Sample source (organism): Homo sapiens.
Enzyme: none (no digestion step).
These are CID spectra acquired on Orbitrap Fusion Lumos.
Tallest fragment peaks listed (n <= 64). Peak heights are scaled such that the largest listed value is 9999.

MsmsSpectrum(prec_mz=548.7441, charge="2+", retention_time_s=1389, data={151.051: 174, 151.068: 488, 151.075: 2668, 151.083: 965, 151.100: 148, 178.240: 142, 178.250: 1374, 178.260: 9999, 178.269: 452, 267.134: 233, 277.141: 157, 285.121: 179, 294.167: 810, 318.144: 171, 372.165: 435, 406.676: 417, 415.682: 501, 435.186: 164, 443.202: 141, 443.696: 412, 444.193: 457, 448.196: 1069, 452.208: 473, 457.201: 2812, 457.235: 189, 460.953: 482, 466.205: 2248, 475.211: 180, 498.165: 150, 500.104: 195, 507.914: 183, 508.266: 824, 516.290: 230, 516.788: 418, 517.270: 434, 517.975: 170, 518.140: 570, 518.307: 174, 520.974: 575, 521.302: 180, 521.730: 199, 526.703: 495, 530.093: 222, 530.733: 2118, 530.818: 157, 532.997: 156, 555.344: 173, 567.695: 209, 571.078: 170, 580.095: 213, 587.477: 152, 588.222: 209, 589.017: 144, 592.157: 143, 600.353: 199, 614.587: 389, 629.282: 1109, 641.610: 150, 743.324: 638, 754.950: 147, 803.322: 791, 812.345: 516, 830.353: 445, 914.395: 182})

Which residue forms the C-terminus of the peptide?
Phenylalanine [F].

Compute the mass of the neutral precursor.
1095.474 Da, i.e. (m/z − 1.00728) × 2.

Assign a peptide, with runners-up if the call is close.
HRYGDGGSTF
Estimated confidence: 0.99
Runners-up: none

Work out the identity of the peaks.
y2 +TF (267.134), y8 (803.322), b2 +HR (294.167), b3 +Y (457.235), b5 +GD (629.282), b7 +GG (743.324), b7²⁺ (372.165), b8 +S (830.353), b8²⁺ (415.682), b9²⁺ +T (466.205), b2-NH3 (277.141), b8-H2O (812.345), b8-H2O²⁺ (406.676), b9-H2O²⁺ (457.201)

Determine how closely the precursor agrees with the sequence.
Expected m/z 548.7440; deviation +0.3 ppm.

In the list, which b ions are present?
b2, b3, b5, b7, b8 and b9.

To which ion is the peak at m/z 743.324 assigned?
The ion at m/z 743.324 is b7, corresponding to the first 7 residues (HRYGDGG), charge 1+.

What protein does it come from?
Heterogeneous nuclear ribonucleoprotein H (HNRNPH1, P31943), residues 274 to 283.